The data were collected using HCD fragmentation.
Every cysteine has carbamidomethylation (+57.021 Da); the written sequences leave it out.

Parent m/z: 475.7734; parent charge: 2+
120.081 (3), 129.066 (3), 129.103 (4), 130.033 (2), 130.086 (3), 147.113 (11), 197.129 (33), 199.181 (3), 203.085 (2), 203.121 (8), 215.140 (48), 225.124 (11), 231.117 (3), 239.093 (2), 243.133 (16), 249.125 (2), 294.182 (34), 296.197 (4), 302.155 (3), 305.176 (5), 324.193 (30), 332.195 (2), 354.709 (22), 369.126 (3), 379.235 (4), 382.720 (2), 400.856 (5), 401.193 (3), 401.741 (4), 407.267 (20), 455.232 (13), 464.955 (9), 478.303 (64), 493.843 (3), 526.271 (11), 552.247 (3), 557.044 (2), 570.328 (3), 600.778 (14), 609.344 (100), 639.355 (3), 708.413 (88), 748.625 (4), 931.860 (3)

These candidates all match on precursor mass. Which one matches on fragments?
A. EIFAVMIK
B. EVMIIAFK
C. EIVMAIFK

C: EIVMAIFK.

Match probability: 0.99
Explained peaks: 147.113 [y1 +K], 294.182 [y2 +F], 407.267 [y3 +I], 478.303 [y4 +A], 609.344 [y5 +M], 305.176 [y5++], 708.413 [y6 +V], 354.709 [y6++], 243.133 [b2 +EI], 129.103 [y1-H2O], 130.086 [y1-NH3], 225.124 [b2-H2O], 324.193 [b3-H2O], 455.232 [b4-H2O], 526.271 [b5-H2O], 639.355 [b6-H2O], 215.140 [a2], 203.085 [int MA], 203.121 [int VM-CO], 231.117 [int VM], 302.155 [int VMA], 332.195 [int AIF], 120.081 [F immonium]